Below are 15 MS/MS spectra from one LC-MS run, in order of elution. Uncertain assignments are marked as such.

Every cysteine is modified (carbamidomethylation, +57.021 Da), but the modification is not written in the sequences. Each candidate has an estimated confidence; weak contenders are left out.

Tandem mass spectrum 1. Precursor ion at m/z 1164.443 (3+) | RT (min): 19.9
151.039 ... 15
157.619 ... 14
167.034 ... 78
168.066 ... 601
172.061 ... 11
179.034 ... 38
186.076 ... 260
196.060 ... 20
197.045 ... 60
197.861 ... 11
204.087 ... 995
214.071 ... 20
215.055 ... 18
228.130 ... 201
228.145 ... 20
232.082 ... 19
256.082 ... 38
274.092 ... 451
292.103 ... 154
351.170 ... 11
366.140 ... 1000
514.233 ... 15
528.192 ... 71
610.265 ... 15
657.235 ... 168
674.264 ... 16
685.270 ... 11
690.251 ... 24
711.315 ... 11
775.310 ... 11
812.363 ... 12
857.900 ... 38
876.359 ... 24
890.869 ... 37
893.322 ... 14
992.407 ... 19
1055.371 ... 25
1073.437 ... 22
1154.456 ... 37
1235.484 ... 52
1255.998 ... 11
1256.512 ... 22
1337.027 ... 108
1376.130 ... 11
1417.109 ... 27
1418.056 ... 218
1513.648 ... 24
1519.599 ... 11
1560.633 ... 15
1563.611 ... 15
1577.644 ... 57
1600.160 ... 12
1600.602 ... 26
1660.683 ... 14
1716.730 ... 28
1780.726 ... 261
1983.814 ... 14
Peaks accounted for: 351.170 -> y_3 | 514.233 -> y_4 | 674.264 -> y_5 | 775.310 -> y_6 | 876.359 -> y_7 | 610.265 -> y_5-CH4SO | 711.315 -> y_6-CH4SO | 812.363 -> y_7-CH4SO | 685.270 -> b_6-NH3 | 168.066 -> ox HexNAc-2H2O | 186.076 -> ox HexNAc-H2O | 204.087 -> ox HexNAc | 274.092 -> ox NeuAc-H2O | 292.103 -> ox NeuAc | 366.140 -> ox HexHexNAc | 528.192 -> ox Hex2HexNAc | 657.235 -> ox HexHexNAcNeuAc | 890.869 -> Y1++ | 992.407 -> Y2++ | 1073.437 -> Y3++ | 1154.456 -> Y4++ | 1235.484 -> Y5++ | 1577.644 -> Y0 | 1780.726 -> Y1 | 1983.814 -> Y2
Assignment: ISEEN[Glycan:HexNAc4Hex5NeuAc1]ETTCYM[Oxidation]GK [fairly high, 90%]
Matched intensity: 78%
Residues whose order the peaks leave open: I1-E6, M11-K13

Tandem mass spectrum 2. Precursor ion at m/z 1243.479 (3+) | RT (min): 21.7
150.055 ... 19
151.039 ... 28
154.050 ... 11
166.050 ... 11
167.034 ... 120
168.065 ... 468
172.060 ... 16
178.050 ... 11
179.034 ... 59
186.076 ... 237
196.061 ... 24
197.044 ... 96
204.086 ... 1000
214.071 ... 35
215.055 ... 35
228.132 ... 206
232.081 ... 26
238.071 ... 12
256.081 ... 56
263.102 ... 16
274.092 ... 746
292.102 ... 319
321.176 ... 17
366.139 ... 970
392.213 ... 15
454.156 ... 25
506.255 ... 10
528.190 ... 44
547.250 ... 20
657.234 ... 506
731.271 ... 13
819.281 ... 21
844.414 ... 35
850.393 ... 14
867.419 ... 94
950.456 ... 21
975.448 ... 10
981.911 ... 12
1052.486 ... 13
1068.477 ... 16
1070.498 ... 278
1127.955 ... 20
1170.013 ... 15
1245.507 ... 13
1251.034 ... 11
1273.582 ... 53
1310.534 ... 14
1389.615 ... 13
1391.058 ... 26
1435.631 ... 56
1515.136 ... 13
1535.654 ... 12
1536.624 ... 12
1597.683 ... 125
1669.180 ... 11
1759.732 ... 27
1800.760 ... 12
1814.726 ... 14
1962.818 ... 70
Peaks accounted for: 321.176 -> y_3 | 392.213 -> y_4 | 506.255 -> y_5 | 263.102 -> b_2 | 547.250 -> b_5 | 168.065 -> ox HexNAc-2H2O | 186.076 -> ox HexNAc-H2O | 204.086 -> ox HexNAc | 274.092 -> ox NeuAc-H2O | 292.102 -> ox NeuAc | 366.139 -> ox HexHexNAc | 528.190 -> ox Hex2HexNAc | 657.234 -> ox HexHexNAcNeuAc | 867.419 -> Y0 | 1070.498 -> Y1 | 1273.582 -> Y2 | 1435.631 -> Y3 | 1597.683 -> Y4 | 1759.732 -> Y5
Assignment: DFVN[Glycan:HexNAc5Hex6NeuAc3]ASSK [fairly high, 90%]
Matched intensity: 81%
Residues whose order the peaks leave open: D1-F2, S6-K8

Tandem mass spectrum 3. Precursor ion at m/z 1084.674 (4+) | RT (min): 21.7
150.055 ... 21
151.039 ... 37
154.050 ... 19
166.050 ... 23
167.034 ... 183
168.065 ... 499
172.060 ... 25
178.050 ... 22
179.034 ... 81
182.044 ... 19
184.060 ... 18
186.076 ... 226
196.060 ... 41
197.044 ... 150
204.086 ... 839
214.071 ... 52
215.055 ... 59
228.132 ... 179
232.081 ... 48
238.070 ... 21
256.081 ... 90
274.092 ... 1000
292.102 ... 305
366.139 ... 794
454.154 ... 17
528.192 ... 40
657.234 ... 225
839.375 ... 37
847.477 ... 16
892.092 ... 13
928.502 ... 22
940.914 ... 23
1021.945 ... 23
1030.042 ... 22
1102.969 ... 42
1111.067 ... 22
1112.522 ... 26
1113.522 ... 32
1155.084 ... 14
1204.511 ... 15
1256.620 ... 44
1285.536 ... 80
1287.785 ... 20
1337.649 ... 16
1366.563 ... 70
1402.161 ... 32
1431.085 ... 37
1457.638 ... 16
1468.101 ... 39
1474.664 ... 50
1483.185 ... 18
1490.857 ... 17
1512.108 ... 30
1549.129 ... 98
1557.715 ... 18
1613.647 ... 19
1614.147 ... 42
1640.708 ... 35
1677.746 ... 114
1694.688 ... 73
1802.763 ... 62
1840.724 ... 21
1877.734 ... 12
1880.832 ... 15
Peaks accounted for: -
Assignment: unidentified

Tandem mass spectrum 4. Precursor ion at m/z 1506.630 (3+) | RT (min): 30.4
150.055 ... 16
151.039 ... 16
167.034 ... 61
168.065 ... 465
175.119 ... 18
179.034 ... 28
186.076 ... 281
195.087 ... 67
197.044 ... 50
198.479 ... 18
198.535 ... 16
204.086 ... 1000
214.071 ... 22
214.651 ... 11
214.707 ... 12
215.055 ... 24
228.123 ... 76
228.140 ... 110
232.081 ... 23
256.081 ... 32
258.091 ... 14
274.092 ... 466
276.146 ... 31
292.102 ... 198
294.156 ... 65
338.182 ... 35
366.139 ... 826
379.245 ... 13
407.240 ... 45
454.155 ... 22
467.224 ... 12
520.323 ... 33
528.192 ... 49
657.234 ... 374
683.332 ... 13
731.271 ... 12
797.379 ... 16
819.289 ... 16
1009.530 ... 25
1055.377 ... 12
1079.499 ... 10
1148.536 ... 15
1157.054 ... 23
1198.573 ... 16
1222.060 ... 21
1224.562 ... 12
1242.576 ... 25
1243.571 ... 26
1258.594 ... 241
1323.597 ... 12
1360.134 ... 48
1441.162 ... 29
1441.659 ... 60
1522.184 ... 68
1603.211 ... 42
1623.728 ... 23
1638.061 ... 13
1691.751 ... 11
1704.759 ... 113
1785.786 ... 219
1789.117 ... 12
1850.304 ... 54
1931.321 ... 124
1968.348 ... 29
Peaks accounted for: 175.119 -> y_1 | 338.182 -> y_2 | 467.224 -> y_3 | 797.379 -> y_7 | 195.087 -> b_2 | 294.156 -> b_3 | 407.240 -> b_4 | 520.323 -> b_5 | 1009.530 -> b_10 | 276.146 -> b_3-H2O | 379.245 -> a_4 | 168.065 -> ox HexNAc-2H2O | 186.076 -> ox HexNAc-H2O | 204.086 -> ox HexNAc | 274.092 -> ox NeuAc-H2O | 292.102 -> ox NeuAc | 366.139 -> ox HexHexNAc | 528.192 -> ox Hex2HexNAc | 657.234 -> ox HexHexNAcNeuAc | 1157.054 -> Y0++ | 1258.594 -> Y1++ | 1360.134 -> Y2++ | 1441.162 -> Y3++ | 1522.184 -> Y4++ | 1603.211 -> Y5++ | 1441.659 -> Y3++ isotope
Assignment: HGVIISSTVDTYEN[Glycan:HexNAc4Hex5NeuAc2]GSSVEYR [fairly high, 90%]
Matched intensity: 77%
Residues whose order the peaks leave open: H1-G2, S6-D10, T11-N14, G15-V18

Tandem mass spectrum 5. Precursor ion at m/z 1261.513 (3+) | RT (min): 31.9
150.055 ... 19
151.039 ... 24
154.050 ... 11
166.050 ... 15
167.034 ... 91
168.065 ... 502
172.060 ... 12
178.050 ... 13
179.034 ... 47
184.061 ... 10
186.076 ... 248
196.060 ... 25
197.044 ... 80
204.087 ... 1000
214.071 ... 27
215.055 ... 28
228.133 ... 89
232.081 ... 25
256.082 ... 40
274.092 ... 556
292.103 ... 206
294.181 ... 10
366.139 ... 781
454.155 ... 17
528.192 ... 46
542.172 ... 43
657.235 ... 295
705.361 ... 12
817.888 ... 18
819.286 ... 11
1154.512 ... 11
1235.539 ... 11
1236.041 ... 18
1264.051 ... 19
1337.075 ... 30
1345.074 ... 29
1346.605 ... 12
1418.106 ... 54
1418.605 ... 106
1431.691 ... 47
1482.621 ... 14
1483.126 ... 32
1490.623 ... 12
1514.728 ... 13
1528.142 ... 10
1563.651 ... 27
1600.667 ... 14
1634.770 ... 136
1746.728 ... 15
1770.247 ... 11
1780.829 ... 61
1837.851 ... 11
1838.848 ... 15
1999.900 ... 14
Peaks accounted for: 294.181 -> y_2 | 705.361 -> y_5 | 228.133 -> b_2 | 168.065 -> ox HexNAc-2H2O | 186.076 -> ox HexNAc-H2O | 204.087 -> ox HexNAc | 274.092 -> ox NeuAc-H2O | 292.103 -> ox NeuAc | 366.139 -> ox HexHexNAc | 528.192 -> ox Hex2HexNAc | 657.235 -> ox HexHexNAcNeuAc | 817.888 -> Y1++ | 1431.691 -> Y0 | 1634.770 -> Y1 | 1780.829 -> Y1+Fuc | 1837.851 -> Y2 | 1999.900 -> Y3 | 1838.848 -> Y2 isotope
Assignment: LNAENN[Glycan:HexNAc4Hex5Fuc1NeuAc2]ATFYFK [fairly high, 90%]
Matched intensity: 81%
Residues whose order the peaks leave open: L1-N2, A3-A7, T8-Y10, F11-K12

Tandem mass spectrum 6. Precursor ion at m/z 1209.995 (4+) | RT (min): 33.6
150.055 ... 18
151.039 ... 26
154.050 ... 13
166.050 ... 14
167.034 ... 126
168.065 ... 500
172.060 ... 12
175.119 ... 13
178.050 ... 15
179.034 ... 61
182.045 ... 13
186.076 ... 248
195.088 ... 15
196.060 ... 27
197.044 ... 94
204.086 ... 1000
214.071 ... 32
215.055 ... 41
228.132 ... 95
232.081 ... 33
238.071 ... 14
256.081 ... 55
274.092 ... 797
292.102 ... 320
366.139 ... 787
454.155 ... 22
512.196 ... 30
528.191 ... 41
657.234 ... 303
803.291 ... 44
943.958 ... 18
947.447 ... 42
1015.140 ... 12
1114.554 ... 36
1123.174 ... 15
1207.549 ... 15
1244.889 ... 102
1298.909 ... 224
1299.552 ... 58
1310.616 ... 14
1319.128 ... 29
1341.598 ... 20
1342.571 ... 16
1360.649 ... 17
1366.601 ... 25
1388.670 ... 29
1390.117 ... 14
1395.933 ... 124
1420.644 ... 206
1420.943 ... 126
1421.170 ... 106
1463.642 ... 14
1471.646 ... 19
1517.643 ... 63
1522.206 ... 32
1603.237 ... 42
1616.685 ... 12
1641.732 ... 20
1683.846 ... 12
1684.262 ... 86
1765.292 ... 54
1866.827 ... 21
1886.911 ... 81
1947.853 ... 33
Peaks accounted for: -
Assignment: no reliable match

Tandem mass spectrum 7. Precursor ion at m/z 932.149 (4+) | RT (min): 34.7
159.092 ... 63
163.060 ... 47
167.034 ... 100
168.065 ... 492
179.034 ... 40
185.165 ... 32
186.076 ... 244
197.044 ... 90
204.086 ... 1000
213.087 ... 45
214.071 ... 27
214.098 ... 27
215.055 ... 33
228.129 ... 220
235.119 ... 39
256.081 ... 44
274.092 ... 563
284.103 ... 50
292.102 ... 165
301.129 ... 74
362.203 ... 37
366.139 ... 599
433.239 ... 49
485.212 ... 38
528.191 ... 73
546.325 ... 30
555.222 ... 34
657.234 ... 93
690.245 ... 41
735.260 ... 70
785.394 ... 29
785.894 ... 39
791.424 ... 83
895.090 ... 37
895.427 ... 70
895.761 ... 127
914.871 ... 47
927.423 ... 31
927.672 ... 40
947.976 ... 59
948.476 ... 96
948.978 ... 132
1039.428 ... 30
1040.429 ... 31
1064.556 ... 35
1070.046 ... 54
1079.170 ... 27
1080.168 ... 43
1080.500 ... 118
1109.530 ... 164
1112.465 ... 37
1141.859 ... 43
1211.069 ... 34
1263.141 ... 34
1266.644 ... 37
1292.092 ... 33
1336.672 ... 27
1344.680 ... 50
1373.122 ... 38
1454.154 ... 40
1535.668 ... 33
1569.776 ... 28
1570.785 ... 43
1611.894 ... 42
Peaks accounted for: 362.203 -> y_3 | 433.239 -> y_4 | 546.325 -> y_5 | 791.424 -> y_8 | 1064.556 -> y_11 | 1266.644 -> y_13 | 185.165 -> a_2 | 168.065 -> ox HexNAc-2H2O | 186.076 -> ox HexNAc-H2O | 204.086 -> ox HexNAc | 274.092 -> ox NeuAc-H2O | 292.102 -> ox NeuAc | 366.139 -> ox HexHexNAc | 528.191 -> ox Hex2HexNAc | 657.234 -> ox HexHexNAcNeuAc | 1109.530 -> Y1++ | 1211.069 -> Y2++ | 1292.092 -> Y3++ | 1373.122 -> Y4++ | 1454.154 -> Y5++
Assignment: VIDFN[Glycan:HexNAc3Hex5NeuAc1]CTTSSVSSALANTK [fairly high, 90%]
Matched intensity: 61%
Residues whose order the peaks leave open: V1-C6, S9-V11, S12-A14, N17-K19

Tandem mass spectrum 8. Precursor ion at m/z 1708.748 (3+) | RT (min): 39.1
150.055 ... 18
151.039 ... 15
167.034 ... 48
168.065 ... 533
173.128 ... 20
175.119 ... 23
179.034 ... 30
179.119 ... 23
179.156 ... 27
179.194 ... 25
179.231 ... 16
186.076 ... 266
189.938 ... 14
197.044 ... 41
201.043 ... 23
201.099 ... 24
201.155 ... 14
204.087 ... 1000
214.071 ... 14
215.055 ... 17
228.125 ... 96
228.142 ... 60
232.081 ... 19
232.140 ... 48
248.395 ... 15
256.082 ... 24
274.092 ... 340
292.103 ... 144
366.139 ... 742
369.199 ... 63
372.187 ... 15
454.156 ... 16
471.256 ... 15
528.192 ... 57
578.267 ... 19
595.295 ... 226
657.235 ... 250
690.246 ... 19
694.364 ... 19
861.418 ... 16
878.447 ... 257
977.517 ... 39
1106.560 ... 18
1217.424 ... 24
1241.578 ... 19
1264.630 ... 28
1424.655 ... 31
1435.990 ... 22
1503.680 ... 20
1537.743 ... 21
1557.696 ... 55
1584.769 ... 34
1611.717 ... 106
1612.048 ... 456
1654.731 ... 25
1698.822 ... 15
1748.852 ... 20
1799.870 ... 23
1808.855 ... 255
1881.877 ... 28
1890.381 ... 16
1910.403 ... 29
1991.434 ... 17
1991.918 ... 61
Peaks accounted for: 175.119 -> y_1 | 232.140 -> y_2 | 369.199 -> y_3 | 595.295 -> y_5 | 694.364 -> y_6 | 878.447 -> y_8 | 977.517 -> y_9 | 1106.560 -> y_10 | 1264.630 -> y_12 | 1424.655 -> y_13 | 1537.743 -> y_14 | 1881.877 -> y_17 | 1241.578 -> y_23++ | 372.187 -> b_4 | 471.256 -> b_5 | 578.267 -> y_5-NH3 | 861.418 -> y_8-NH3 | 173.128 -> a_2 | 168.065 -> ox HexNAc-2H2O | 186.076 -> ox HexNAc-H2O | 204.087 -> ox HexNAc | 274.092 -> ox NeuAc-H2O | 292.103 -> ox NeuAc | 366.139 -> ox HexHexNAc | 528.192 -> ox Hex2HexNAc | 657.235 -> ox HexHexNAcNeuAc | 1435.990 -> Y5+++ | 1808.855 -> Y1++ | 1910.403 -> Y2++ | 1991.434 -> Y3++
Assignment: SLGNVNFTVSAEALESQELCGTEVPSVPEHGR carrying about 1711 Da of N-glycan of unsettled composition [fairly high, 90%]

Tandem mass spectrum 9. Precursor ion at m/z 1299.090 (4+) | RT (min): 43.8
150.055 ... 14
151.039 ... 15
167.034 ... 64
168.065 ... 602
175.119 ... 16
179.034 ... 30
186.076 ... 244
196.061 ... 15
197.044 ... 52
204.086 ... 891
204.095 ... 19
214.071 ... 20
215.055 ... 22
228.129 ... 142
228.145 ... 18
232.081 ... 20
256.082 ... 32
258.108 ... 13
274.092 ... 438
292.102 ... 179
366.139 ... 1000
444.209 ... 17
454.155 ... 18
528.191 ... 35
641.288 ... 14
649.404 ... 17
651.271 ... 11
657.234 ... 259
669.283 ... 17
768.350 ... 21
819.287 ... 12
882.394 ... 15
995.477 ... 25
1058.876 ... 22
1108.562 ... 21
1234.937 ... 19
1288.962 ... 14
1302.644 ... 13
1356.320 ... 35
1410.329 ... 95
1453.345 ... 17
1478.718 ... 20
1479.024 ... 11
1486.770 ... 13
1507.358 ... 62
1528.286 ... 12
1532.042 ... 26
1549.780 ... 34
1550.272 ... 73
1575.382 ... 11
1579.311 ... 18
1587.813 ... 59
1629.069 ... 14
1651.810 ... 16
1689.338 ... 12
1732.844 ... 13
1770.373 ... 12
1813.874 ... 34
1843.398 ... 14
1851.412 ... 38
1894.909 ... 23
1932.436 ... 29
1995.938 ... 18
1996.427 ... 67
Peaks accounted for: 175.119 -> y_1 | 669.283 -> b_6 | 768.350 -> b_7 | 882.394 -> b_8 | 995.477 -> b_9 | 1108.562 -> b_10 | 651.271 -> b_6-H2O | 641.288 -> a_6 | 168.065 -> ox HexNAc-2H2O | 186.076 -> ox HexNAc-H2O | 204.086 -> ox HexNAc | 274.092 -> ox NeuAc-H2O | 292.102 -> ox NeuAc | 366.139 -> ox HexHexNAc | 528.191 -> ox Hex2HexNAc | 657.234 -> ox HexHexNAcNeuAc | 1058.876 -> Y1+++ | 1587.813 -> Y1++ | 1689.338 -> Y2++ | 1770.373 -> Y3++ | 1851.412 -> Y4++ | 1932.436 -> Y5++
Assignment: ESVTDHVNLITPLEKPLQNFTLCFR plus an N-glycan near 2222 Da; its composition is open [fairly high, 90%]

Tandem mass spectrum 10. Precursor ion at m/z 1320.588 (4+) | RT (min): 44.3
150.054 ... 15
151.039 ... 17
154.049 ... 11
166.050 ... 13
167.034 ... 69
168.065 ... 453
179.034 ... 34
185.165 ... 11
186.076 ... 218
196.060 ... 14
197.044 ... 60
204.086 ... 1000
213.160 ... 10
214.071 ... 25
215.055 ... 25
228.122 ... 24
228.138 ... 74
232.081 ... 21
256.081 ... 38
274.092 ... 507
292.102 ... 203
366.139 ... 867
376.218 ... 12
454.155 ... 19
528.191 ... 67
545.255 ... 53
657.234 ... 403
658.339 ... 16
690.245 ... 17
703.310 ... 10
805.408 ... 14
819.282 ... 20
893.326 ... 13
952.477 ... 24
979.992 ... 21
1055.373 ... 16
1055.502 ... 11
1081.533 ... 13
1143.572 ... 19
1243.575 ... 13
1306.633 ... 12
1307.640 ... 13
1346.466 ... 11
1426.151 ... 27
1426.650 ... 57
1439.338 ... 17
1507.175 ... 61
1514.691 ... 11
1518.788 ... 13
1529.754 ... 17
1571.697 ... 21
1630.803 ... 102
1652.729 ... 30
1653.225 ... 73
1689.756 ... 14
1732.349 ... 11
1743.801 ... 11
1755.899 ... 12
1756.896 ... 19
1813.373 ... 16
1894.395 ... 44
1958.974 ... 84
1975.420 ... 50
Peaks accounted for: 376.218 -> y_4 | 1426.650 -> y_15 | 213.160 -> b_2 | 1143.572 -> b_11 | 1306.633 -> b_12 | 1518.788 -> b_14 | 185.165 -> a_2 | 168.065 -> ox HexNAc-2H2O | 186.076 -> ox HexNAc-H2O | 204.086 -> ox HexNAc | 274.092 -> ox NeuAc-H2O | 292.102 -> ox NeuAc | 366.139 -> ox HexHexNAc | 528.191 -> ox Hex2HexNAc | 657.234 -> ox HexHexNAcNeuAc | 1630.803 -> Y1++ | 1732.349 -> Y2++ | 1813.373 -> Y3++ | 1894.395 -> Y4++ | 1975.420 -> Y5++ | 1307.640 -> b_12 isotope
Assignment: IVLDPSGSM[Oxidation]NIYLVLDGSDSIGASNFTGAK plus an N-glycan near 2222 Da; its composition is open [fairly high, 90%]

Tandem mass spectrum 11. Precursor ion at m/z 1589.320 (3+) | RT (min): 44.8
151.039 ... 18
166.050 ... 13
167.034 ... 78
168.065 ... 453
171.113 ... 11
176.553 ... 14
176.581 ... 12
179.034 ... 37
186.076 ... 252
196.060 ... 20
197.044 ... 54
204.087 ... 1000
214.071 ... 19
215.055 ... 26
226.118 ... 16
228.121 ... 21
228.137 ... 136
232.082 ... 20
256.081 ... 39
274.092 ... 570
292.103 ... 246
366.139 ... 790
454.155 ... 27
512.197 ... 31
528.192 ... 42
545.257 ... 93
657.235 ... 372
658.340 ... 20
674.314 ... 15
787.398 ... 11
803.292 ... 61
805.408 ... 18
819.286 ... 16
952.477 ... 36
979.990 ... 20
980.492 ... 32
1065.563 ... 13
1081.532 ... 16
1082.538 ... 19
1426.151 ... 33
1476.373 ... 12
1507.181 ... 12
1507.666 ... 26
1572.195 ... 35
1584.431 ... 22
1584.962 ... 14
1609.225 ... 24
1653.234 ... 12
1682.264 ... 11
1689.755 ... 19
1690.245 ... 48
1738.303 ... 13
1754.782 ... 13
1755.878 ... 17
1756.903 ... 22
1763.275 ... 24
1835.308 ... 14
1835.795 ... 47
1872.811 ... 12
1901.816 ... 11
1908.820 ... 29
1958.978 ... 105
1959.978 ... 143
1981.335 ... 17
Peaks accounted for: -
Assignment: no confident match

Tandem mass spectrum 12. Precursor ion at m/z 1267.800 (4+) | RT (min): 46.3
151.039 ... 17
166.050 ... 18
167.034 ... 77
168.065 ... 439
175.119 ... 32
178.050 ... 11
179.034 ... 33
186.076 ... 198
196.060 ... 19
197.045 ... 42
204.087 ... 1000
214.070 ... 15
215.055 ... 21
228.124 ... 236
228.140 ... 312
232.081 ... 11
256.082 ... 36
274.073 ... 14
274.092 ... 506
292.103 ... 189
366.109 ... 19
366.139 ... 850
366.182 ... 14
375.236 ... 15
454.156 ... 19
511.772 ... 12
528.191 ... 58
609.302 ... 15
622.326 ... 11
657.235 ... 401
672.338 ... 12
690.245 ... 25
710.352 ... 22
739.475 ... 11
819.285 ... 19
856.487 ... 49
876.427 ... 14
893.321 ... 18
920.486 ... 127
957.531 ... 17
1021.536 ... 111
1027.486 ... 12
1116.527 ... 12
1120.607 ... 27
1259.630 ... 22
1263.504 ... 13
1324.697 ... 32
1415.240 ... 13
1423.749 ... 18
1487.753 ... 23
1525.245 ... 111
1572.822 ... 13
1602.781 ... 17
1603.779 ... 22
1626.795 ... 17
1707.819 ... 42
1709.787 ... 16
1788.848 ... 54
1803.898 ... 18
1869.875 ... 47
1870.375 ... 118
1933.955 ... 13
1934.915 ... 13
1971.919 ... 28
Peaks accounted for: 175.119 -> y_1 | 375.236 -> y_3 | 609.302 -> y_5 | 710.352 -> y_6 | 920.486 -> y_8 | 1021.536 -> y_9 | 1120.607 -> y_10 | 1324.697 -> y_12 | 1487.753 -> y_13 | 1602.781 -> y_14 | 1933.955 -> y_17 | 672.338 -> b_7 | 856.487 -> y_8-CH4SO | 1027.486 -> b_10-NH3 | 1709.787 -> b_16-NH3 | 168.065 -> ox HexNAc-2H2O | 186.076 -> ox HexNAc-H2O | 204.087 -> ox HexNAc | 274.092 -> ox NeuAc-H2O | 292.103 -> ox NeuAc | 366.139 -> ox HexHexNAc | 528.191 -> ox Hex2HexNAc | 657.235 -> ox HexHexNAcNeuAc | 1525.245 -> Y1++ | 1626.795 -> Y2++ | 1707.819 -> Y3++ | 1788.848 -> Y4++ | 1869.875 -> Y5++ | 1603.779 -> y_14 isotope | 1870.375 -> Y5++ isotope
Assignment: ANLSSQALQMSLDYGFVTPLTSM[Oxidation]SIR, glycosylated (about 2222 Da of glycan, composition uncertain) [fairly high, 90%]

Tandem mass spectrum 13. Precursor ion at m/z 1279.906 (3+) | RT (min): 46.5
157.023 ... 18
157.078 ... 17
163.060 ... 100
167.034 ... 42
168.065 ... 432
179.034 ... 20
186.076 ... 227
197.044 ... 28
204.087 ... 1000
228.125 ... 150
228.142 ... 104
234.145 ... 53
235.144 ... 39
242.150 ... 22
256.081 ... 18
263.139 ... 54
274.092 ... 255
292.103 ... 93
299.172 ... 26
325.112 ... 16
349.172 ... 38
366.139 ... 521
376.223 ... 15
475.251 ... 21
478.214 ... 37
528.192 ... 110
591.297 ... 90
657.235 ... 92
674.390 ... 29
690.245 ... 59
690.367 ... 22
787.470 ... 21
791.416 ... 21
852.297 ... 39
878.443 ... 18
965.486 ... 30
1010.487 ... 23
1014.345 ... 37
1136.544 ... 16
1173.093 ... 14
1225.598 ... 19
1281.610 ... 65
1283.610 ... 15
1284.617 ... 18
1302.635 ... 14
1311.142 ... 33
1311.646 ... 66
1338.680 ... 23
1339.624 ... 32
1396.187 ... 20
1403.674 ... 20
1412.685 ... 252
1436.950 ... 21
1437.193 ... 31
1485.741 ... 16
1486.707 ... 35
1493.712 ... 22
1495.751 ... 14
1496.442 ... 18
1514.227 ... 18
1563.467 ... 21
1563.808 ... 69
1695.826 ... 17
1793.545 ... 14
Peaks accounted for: 234.145 -> y_2 | 349.172 -> y_3 | 478.214 -> y_4 | 591.297 -> y_5 | 690.367 -> y_6 | 791.416 -> y_7 | 878.443 -> y_8 | 965.486 -> y_9 | 1136.544 -> y_11 | 1283.610 -> y_12 | 263.139 -> b_2 | 376.223 -> b_3 | 674.390 -> b_6 | 787.470 -> b_7 | 1225.598 -> b_10 | 1338.680 -> b_11 | 1485.741 -> b_12 | 235.144 -> a_2 | 168.065 -> ox HexNAc-2H2O | 186.076 -> ox HexNAc-H2O | 204.087 -> ox HexNAc | 366.139 -> ox HexHexNAc | 528.192 -> ox Hex2HexNAc | 1311.142 -> Y0++ | 1412.685 -> Y1++ | 1514.227 -> Y2++ | 242.150 -> internal LQ | 299.172 -> internal LQG | 1284.617 -> y_12 isotope | 1311.646 -> Y0++ isotope
Assignment: VYLQGLIDCYLFGNSSTVLEDSK, glycosylated (about 1216 Da of glycan, composition uncertain) [fairly high, 90%]

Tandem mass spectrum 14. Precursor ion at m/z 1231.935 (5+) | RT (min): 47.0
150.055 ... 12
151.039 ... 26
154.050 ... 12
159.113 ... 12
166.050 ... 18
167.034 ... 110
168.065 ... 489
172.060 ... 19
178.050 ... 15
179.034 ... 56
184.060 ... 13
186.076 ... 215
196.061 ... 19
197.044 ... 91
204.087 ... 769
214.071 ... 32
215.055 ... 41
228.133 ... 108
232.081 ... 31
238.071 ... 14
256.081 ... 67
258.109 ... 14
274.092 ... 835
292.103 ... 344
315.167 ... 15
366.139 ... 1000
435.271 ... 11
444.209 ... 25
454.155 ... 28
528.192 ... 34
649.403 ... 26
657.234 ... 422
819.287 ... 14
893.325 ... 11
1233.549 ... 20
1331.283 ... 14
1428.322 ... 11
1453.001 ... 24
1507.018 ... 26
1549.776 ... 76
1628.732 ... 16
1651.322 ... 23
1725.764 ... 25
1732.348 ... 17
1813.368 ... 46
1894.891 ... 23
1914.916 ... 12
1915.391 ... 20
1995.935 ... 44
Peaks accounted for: -
Assignment: unidentified

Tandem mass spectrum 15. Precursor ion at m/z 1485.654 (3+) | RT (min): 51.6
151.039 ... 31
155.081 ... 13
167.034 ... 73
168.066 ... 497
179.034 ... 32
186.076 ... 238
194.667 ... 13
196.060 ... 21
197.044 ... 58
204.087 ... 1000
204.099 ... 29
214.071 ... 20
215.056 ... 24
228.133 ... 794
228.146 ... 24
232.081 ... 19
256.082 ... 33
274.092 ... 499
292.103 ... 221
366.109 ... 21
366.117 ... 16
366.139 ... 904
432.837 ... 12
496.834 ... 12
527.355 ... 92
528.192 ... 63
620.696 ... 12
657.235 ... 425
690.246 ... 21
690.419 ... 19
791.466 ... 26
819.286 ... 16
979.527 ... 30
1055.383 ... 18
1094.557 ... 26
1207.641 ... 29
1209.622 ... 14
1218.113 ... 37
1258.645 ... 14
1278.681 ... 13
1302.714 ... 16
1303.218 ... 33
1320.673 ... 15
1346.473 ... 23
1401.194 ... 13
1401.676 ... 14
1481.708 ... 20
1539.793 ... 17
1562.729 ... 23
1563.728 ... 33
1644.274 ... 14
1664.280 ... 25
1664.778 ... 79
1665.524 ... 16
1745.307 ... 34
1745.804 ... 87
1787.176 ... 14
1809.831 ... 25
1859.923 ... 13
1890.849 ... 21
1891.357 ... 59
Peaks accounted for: 527.355 -> y_5 | 690.419 -> y_6 | 791.466 -> y_7 | 979.527 -> y_9 | 1094.557 -> y_10 | 1207.641 -> y_11 | 1302.714 -> y_12-H2O | 168.066 -> ox HexNAc-2H2O | 186.076 -> ox HexNAc-H2O | 204.087 -> ox HexNAc | 366.139 -> ox HexHexNAc | 528.192 -> ox Hex2HexNAc | 1218.113 -> Y1++ | 1481.708 -> Y4++ | 1562.729 -> Y5++ | 155.081 -> internal PG
Assignment: AFITNFSMIIDGMTYPGIIK, glycosylated (about 2223 Da of glycan, composition uncertain) [fairly high, 90%]

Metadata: Tissue samples come in paired C and N pieces from nine donors (G2–G10), possibly cancer and adjacent normal tissue. Plasma and RB samples were processed in triplicate with additional pretreatment variants (SMSC, RPR). Sample details: material: serum. Digest: trypsin. Fragmented using HCD.